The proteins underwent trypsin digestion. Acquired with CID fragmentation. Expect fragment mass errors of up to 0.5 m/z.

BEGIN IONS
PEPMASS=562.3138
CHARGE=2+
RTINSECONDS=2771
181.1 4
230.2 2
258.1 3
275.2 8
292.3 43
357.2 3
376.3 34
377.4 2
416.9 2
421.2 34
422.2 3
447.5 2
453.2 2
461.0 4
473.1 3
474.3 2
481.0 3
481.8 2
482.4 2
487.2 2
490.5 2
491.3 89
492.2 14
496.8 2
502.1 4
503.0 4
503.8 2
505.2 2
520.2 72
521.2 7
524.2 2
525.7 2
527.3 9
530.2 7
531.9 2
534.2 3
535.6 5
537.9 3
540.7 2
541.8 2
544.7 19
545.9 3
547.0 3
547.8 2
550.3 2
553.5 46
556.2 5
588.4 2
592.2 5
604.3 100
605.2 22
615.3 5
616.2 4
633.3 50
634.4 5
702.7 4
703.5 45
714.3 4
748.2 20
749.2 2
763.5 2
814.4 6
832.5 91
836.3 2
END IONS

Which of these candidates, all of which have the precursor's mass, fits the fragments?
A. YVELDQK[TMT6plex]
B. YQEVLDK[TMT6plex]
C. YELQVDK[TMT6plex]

Answer: B
b and y ions matched to peaks: 5 for A, 12 for B and 6 for C.

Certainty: 99%
Annotation: 376.3: y1 | 491.3: y2 | 604.3: y3 | 703.5: y4 | 832.5: y5 | 292.3: b2 | 421.2: b3 | 520.2: b4 | 633.3: b5 | 748.2: b6 | 275.2: b2-NH3 | 615.3: b5-H2O | 553.5: precursor-H2O^2 | 377.4: y1 M+1 | 422.2: b3 M+1 | 492.2: y2 M+1 | 521.2: b4 M+1 | 605.2: y3 M+1 | 634.4: b5 M+1 | 749.2: b6 M+1